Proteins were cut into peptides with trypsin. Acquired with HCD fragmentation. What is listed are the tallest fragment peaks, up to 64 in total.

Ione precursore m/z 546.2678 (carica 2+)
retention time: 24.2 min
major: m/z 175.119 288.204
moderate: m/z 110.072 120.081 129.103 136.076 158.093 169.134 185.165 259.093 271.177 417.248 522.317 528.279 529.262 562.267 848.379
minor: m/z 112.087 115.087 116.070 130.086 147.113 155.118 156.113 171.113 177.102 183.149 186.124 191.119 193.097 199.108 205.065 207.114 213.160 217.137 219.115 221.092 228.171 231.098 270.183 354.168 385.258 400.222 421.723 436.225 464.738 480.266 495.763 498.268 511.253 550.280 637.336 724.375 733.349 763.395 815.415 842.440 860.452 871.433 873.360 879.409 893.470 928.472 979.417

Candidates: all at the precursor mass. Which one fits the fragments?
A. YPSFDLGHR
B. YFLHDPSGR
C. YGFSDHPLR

Best fit: C
Matched b and y ions by option: 3 for A, 3 for B and 11 for C.

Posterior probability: 0.99
What each peak is:
y2 288.204
y1 175.119
imm F 120.081
imm Y 136.076
y2-NH3 271.177
y1-NH3 158.093
y4 522.317
imm H 110.072
y3 385.258
y6 724.375
y8 928.472
imm R-NH3 112.087
b2 221.092
y7 871.433
y8²⁺ 464.738
y5 637.336
a2 193.097
y7²⁺ 436.225